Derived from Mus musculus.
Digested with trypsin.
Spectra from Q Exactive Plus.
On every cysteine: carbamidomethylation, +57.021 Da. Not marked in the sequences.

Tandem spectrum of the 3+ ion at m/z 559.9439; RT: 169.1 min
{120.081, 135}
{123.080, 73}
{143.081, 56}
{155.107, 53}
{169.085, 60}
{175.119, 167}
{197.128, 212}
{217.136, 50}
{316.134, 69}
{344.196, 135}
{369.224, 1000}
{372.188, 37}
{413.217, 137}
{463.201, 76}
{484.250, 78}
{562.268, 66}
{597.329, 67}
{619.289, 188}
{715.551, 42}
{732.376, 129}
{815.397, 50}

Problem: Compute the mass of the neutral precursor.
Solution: Subtract 1.00728 from the m/z and multiply the result by 3: 1676.810 Da.

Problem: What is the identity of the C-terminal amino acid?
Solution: Arginine (R).

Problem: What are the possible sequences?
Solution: (ac)-LCFVGLMSMIDPPR [fairly confident]

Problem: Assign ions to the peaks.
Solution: immonium F 120.081; y1 175.119; b2 316.134; y3 369.224; b3 463.201; y4 484.250; b4 562.268; y5 597.329; b5 619.289; b6 732.376; y7 815.397

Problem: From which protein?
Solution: Sodium/potassium-transporting ATPase subunit alpha-2 (Atp1a2, Q6PIE5), residues 580 to 593 (other genes whose proteins hold it: 1).

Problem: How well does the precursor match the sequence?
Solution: The m/z calculates to 559.9436, so the error is +0.6 ppm.